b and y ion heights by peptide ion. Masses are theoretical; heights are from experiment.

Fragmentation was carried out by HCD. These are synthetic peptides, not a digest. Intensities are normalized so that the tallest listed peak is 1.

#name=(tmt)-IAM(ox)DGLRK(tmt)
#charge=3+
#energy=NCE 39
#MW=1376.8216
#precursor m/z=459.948
      M/Z       int       Ion
=============================
  266.692     0.010    y(2)++
  343.254     0.080     b(1)+
  351.745     1.000    y(4)++
  376.276     0.160     y(1)+
  409.258     0.040    y(5)++
  414.291     0.100     b(2)+
  561.327     0.010     b(3)+
  676.354     0.020     b(4)+
  733.375     0.010     b(5)+

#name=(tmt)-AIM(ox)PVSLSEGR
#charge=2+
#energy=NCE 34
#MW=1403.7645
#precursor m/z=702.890
      M/Z       int       Ion
=============================
  175.119     0.360     y(1)+
  232.140     0.960     y(2)+
  301.207     1.000     b(1)+
  361.183     0.040     y(3)+
  414.291     0.780     b(2)+
  448.215     0.060     y(4)+
  561.327     0.290     b(3)+
  648.331     0.080     y(6)+
  658.380     0.060     b(4)+
  757.448     0.080     b(5)+
  844.452     0.440     y(8)+

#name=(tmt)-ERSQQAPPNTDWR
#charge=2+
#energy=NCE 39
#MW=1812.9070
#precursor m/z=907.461
      M/Z       int       Ion
=============================
  175.119     0.130     y(1)+
  359.213     0.020     b(1)+
  361.198     1.000     y(2)+
  465.254     0.020    b(6)++
  476.225     0.010     y(3)+
  513.780     0.040    b(7)++
  515.314     0.030     b(2)+
  602.346     0.010     b(3)+
  619.328     0.020    b(9)++
  727.365     0.080   b(11)++
  728.358     0.050   y(12)++
  730.405     0.030     b(4)+
  820.405     0.020   b(12)++
  858.463     0.040     b(5)+
  885.421     0.110     y(7)+
  929.500     0.100     b(6)+
  956.458     0.020     y(8)+
 1237.649     0.010     b(9)+
 1299.608     0.020    y(11)+
 1453.723     0.170    b(11)+

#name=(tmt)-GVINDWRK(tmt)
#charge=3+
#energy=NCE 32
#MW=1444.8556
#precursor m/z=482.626
      M/Z       int       Ion
=============================
  287.192     0.010     b(1)+
  359.732     1.000    y(3)++
  376.276     0.060     y(1)+
  386.260     0.040     b(2)+
  499.344     0.040     b(3)+
  613.387     0.030     b(4)+
  728.414     0.460     b(5)+

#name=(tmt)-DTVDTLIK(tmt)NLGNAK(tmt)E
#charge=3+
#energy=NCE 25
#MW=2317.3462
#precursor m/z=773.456
      M/Z       int       Ion
=============================
  345.197     0.300     b(1)+
  446.245     0.120     b(2)+
  505.318     0.130     y(2)+
  545.313     0.100     b(3)+
  576.355     0.090     y(3)+
  660.340     0.880     b(4)+
  666.406     0.360    y(8)++
  672.911     0.590    b(8)++
  690.398     0.060     y(4)+
  722.948     0.200    y(9)++
  729.932     0.410    b(9)++
  747.420     0.360     y(5)+
  761.388     0.050     b(5)+
  786.474     0.670   b(10)++
  814.985     0.130   b(11)++
  830.014     1.000   y(11)++
  860.504     0.070     y(6)+
  872.006     0.070   b(12)++
  887.527     0.090   y(12)++
  907.525     0.100   b(13)++
  937.062     0.060   y(13)++
  974.547     0.100     y(7)+
  987.556     0.190     b(7)+

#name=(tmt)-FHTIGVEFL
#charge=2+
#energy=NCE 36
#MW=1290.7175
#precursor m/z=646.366
      M/Z       int       Ion
=============================
  132.102     0.120     y(1)+
  279.170     0.230     y(2)+
  364.718     0.110    b(4)++
  377.239     0.130     b(1)+
  393.229     1.000    b(5)++
  408.213     0.010     y(3)+
  442.763     0.190    b(6)++
  507.281     0.310     y(4)+
  514.298     0.250     b(2)+
  580.819     0.020    b(8)++
  615.345     0.310     b(3)+
  728.429     0.130     b(4)+
  785.451     0.330     b(5)+
  884.519     0.140     b(6)+
 1013.562     0.110     b(7)+

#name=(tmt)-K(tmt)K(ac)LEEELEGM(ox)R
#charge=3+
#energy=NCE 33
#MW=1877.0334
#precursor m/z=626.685
      M/Z       int       Ion
=============================
  175.119     0.360     y(1)+
  294.218     0.140    b(1)++
  379.176     0.260     y(3)+
  379.270     0.390    b(2)++
  435.812     0.340    b(3)++
  500.334     0.430    b(4)++
  508.218     0.030     y(4)+
  564.855     0.360    b(5)++
  587.428     0.040     b(1)+
  629.376     1.000    b(6)++
  685.918     0.410    b(7)++
  750.440     0.620    b(8)++
  778.950     0.340    b(9)++
  852.468     0.070   b(10)++
  879.388     0.040     y(7)+
 1008.430     0.030     y(8)+
 1257.745     0.020     b(6)+
 1291.620     0.020    y(10)+

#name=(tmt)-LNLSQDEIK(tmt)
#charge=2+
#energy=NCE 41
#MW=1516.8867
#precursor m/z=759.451
      M/Z       int       Ion
=============================
  343.254     0.620     b(1)+
  376.276     0.650     y(1)+
  457.297     1.000     b(2)+
  489.360     0.310     y(2)+
  570.381     0.310     b(3)+
  618.402     0.350     y(3)+
  657.413     0.230     b(4)+
  733.429     0.160     y(4)+
  785.472     0.090     b(5)+
  861.488     0.060     y(5)+
  900.499     0.460     b(6)+
  948.520     0.150     y(6)+
 1029.541     0.230     b(7)+
 1061.604     0.060     y(7)+
 1142.625     0.050     b(8)+
 1175.647     0.070     y(8)+

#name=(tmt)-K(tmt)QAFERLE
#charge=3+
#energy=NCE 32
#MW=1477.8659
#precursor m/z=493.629
      M/Z       int       Ion
=============================
  148.060     0.444     y(1)+
  261.145     0.222     y(2)+
  294.218     0.555    b(1)++
  358.247     0.444    b(2)++
  393.766     0.555    b(3)++
  417.246     0.333     y(3)+
  467.300     1.000    b(4)++
  531.821     1.000    b(5)++
  693.357     0.222     y(5)+
  764.394     0.222     y(6)+
  892.452     0.333     y(7)+

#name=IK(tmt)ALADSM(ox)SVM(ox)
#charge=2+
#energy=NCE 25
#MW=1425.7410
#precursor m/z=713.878
      M/Z       int       Ion
=============================
  166.053     1.000     y(1)+
  265.122     0.565     y(2)+
  352.154     0.478     y(3)+
  464.787     0.076    b(7)++
  471.349     0.304     b(2)+
  499.189     0.141     y(4)+
  538.305     0.457    b(8)++
  542.386     0.185     b(3)+
  581.821     0.587    b(9)++
  586.221     0.196     y(5)+
  631.355     0.696   b(10)++
  655.470     0.467     b(4)+
  701.248     0.130     y(6)+
  726.508     0.554     b(5)+
  772.285     0.152     y(7)+
  841.534     0.576     b(6)+
  885.369     0.087     y(8)+
  928.567     0.359     b(7)+
  956.406     0.109     y(9)+
 1075.602     0.772     b(8)+
 1162.634     0.467     b(9)+
 1261.702     0.489    b(10)+

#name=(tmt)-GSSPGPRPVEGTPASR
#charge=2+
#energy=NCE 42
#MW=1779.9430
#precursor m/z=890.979
      M/Z       int       Ion
=============================
  175.119     1.000     y(1)+
  262.151     0.080     y(2)+
  287.192     0.230     b(1)+
  374.224     0.410     b(2)+
  430.241     0.430     y(4)+
  461.256     0.570     b(3)+
  588.310     0.500     y(6)+
  597.327     0.140   b(10)++
  615.330     0.320     b(5)+
  660.855     0.260   y(13)++
  676.362     0.130   b(12)++
  704.371     0.080   y(14)++
  760.407     0.100   b(14)++
  868.484     0.120     b(7)+
  913.474     0.370     y(9)+
 1193.648     0.130    b(10)+

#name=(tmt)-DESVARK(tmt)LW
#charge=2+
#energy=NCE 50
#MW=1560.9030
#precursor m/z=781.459
      M/Z       int       Ion
=============================
  205.097     0.030     y(1)+
  318.181     0.030     y(2)+
  345.197     1.000     b(1)+
  474.240     0.620     b(2)+
  561.272     0.850     b(3)+
  609.364     0.030    y(8)++
  660.340     0.320     b(4)+
  675.439     0.070     y(3)+
  731.377     0.230     b(5)+
  887.478     0.140     b(6)+
  902.577     0.030     y(5)+
 1217.720     0.040     y(8)+

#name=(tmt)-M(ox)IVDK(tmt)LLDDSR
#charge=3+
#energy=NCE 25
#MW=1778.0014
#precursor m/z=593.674
      M/Z       int       Ion
=============================
  262.151     0.889     y(2)+
  377.178     0.111     y(3)+
  538.319     0.111    y(7)++
  701.923     0.167    b(8)++
  759.436     1.000    b(9)++